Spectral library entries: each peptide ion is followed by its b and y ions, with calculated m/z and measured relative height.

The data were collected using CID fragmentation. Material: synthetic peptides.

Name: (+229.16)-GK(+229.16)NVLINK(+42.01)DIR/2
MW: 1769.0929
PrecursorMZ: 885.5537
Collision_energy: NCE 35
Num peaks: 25
288.203 42 y2
403.230 1 y3
485.826 6 b5(2+)
542.368 3 b6(2+)
573.336 2 y4
599.390 4 b7(2+)
644.450 6 b2
684.442 5 b8(2+)
687.378 9 y5
741.956 35 b9(2+)
742.462 23 y10(2+)
758.492 10 b3
798.498 12 b10(2+)
800.462 9 y6
857.561 15 b4
913.547 9 y7
970.645 19 b5
1012.615 6 y8
1083.729 18 b6
1126.658 9 y9
1197.772 8 b7
1367.877 5 b8
1482.904 100 b9
1483.916 46 y10
1595.989 8 b10

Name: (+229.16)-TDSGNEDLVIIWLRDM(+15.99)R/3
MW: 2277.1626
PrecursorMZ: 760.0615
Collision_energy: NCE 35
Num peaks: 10
322.154 10 y2
446.245 5 b2
665.887 5 y10(2+)
892.446 3 y6
916.970 7 y15(2+)
921.502 2 b14(2+)
948.411 5 b7
979.015 100 b15(2+)
1052.533 3 b16(2+)
1061.495 8 b8

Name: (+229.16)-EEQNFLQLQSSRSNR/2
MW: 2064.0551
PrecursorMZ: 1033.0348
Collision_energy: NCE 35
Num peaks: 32
359.213 13 b1
376.194 5 y3
488.255 17 b2
532.295 3 y4
616.314 11 b3
619.327 1 y5
706.359 3 y6
725.381 3 y12(2+)
730.357 21 b4
789.411 47 y13(2+)
834.418 4 y7
845.442 39 b12(2+)
853.932 91 y14(2+)
877.425 25 b5
888.958 5 b13(2+)
945.979 100 b14(2+)
947.502 42 y8
990.509 28 b6
1075.560 4 y9
1118.568 34 b7
1188.644 4 y10
1231.652 17 b8
1335.713 5 y11
1359.711 17 b9
1446.743 5 b10
1449.756 1 y12
1533.775 4 b11
1577.814 5 y13
1689.876 11 b12
1706.857 3 y14
1776.908 3 b13
1890.951 16 b14

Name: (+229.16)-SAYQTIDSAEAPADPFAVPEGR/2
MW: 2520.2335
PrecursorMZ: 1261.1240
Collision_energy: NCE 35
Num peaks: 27
388.239 1 b2
458.236 9 y4
551.303 3 b3
557.304 2 y5
628.341 1 y6
679.361 5 b4
780.409 4 b5
814.881 2 y16(2+)
872.462 100 y8
893.493 5 b6
987.489 1 y9
1008.520 24 b7
1095.552 4 b8
1155.579 14 y11
1166.589 4 b9
1226.616 8 y12
1295.632 11 b10
1355.659 2 y13
1366.669 20 b11
1426.696 2 y14
1513.728 14 y15
1534.759 2 b13
1628.755 5 y16
1649.786 53 b14
1741.839 2 y17
1842.887 1 y18
1964.944 1 b17

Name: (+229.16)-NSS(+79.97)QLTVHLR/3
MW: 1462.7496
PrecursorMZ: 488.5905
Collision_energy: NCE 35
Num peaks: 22
175.119 18 y1
213.135 7 y3(2+)
262.669 10 y4(2+)
288.203 11 y2
313.193 25 y5(2+)
344.213 8 b1
369.735 10 y6(2+)
425.262 68 y3
431.245 100 b2
433.764 16 y7(2+)
517.263 8 y8(2+)
524.330 27 y4
560.779 24 y9(2+)
588.784 15 b8(2+)
598.244 15 b3
625.378 30 y5
645.326 25 b9(2+)
726.302 5 b4
738.462 8 y6
839.386 8 b5
866.521 1 y7
940.434 2 b6

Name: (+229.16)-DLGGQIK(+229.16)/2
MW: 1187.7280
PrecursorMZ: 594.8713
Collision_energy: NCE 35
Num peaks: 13
345.197 89 b1
376.276 100 y1
422.776 3 y6(2+)
458.281 41 b2
489.360 40 y2
515.303 29 b3
572.324 70 b4
617.418 13 y3
674.440 27 y4
700.383 58 b5
731.461 94 y5
813.467 40 b6
844.545 85 y6

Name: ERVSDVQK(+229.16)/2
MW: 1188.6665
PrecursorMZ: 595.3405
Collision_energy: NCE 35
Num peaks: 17
236.629 1 b4(2+)
286.151 10 b2
359.718 1 y4(2+)
376.276 38 y1
385.219 4 b3
403.234 3 y5(2+)
452.769 4 y6(2+)
472.251 15 b4
504.334 36 y2
530.819 91 y7(2+)
603.403 100 y3
686.347 8 b6
718.430 10 y4
805.462 19 y5
814.405 17 b7
904.530 20 y6
1060.631 1 y7

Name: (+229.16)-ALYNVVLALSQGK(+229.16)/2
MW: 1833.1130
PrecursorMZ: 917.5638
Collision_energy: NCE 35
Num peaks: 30
301.207 14 b1
376.276 8 y1
414.291 20 b2
433.297 20 y2
473.300 7 y7(2+)
522.834 1 y8(2+)
561.356 16 y3
572.369 1 y9(2+)
577.355 21 b3
629.390 2 y10(2+)
648.388 53 y4
691.398 46 b4
710.922 4 y11(2+)
761.472 54 y5
767.464 10 y12(2+)
790.466 75 b5
832.509 70 y6
889.534 100 b6
945.593 54 y7
1002.619 49 b7
1044.661 61 y8
1073.656 48 b8
1143.730 15 y9
1186.740 25 b9
1257.773 25 y10
1273.772 9 b10
1401.830 3 b11
1420.836 18 y11
1458.852 2 b12
1533.920 8 y12

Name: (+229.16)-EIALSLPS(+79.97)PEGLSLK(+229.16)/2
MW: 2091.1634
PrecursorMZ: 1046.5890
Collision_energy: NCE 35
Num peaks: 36
359.213 5 b1
376.276 36 y1
472.297 12 b2
486.800 3 y7(2+)
489.360 10 y2
543.334 15 b3
570.299 3 y8(2+)
576.392 11 y3
618.826 4 y9(2+)
656.418 26 b4
675.368 6 y10(2+)
689.476 8 y4
718.884 7 y11(2+)
743.450 35 b5
746.497 22 y5
775.426 10 y12(2+)
810.944 13 y13(2+)
856.534 52 b6
867.486 16 y14(2+)
875.540 11 y6
953.587 100 b7
972.593 88 y7
1120.585 17 b8
1139.591 35 y8
1217.638 6 b9
1236.644 40 y9
1346.681 8 b10
1349.728 7 y10
1403.702 5 b11
1436.760 11 y11
1516.786 3 b12
1549.844 3 y12
1603.818 6 b13
1620.881 28 y13
1716.902 8 b14
1733.965 4 y14

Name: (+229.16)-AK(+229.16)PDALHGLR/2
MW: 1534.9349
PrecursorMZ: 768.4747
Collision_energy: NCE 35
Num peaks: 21
301.207 2 b1
345.224 2 y3
482.283 4 y4
527.837 3 b6(2+)
595.367 2 y5
596.366 9 b7(2+)
618.375 9 y9(2+)
624.877 20 b8(2+)
658.465 30 b2
666.405 100 y6
681.419 20 b9(2+)
755.518 1 b3
781.432 1 y7
870.545 92 b4
878.484 26 y8
941.582 4 b5
1054.666 10 b6
1191.725 3 b7
1235.742 4 y9
1248.746 2 b8
1361.831 9 b9

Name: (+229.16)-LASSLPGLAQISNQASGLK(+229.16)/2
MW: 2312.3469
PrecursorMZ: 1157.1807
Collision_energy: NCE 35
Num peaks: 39
343.254 5 b1
376.276 10 y1
414.291 12 b2
489.360 2 y2
501.323 12 b3
546.381 9 y3
588.355 37 b4
633.413 15 y4
673.385 16 y11(2+)
701.440 58 b5
704.450 12 y5
798.492 6 b6
806.965 12 y14(2+)
832.509 7 y6
855.514 9 b7
863.507 2 y15(2+)
946.552 11 y7
968.598 24 b8
1033.584 42 y8
1039.635 15 b9
1146.668 8 y9
1167.693 10 b10
1274.727 14 y10
1280.778 18 b11
1345.764 27 y11
1367.810 4 b12
1458.848 5 y12
1481.853 6 b13
1515.869 6 y13
1609.911 5 b14
1612.922 100 y14
1680.948 7 b15
1726.006 5 y15
1767.980 3 b16
1813.038 3 y16
1825.002 2 b17
1900.070 5 y17
1938.086 6 b18
1971.107 3 y18

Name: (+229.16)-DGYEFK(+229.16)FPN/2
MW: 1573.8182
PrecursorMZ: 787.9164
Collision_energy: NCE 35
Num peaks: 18
230.114 5 y2
345.197 21 b1
377.182 3 y3
402.219 5 b2
505.779 3 y6(2+)
565.282 11 b3
599.829 89 b6(2+)
673.363 100 b7(2+)
694.325 28 b4
721.890 23 b8(2+)
734.440 8 y4
841.393 11 b5
881.508 15 y5
1010.551 6 y6
1173.614 2 y7
1198.651 7 b6
1230.636 17 y8
1345.719 12 b7

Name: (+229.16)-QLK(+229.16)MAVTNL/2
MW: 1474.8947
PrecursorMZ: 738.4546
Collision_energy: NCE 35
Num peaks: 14
358.229 6 b1
471.313 3 b2
480.309 12 b4(2+)
515.828 42 b5(2+)
565.362 62 b6(2+)
615.886 45 b7(2+)
672.907 100 b8(2+)
828.571 3 b3
959.611 4 b4
1005.596 4 y7
1030.648 6 b5
1118.681 5 y8
1129.717 9 b6
1230.764 2 b7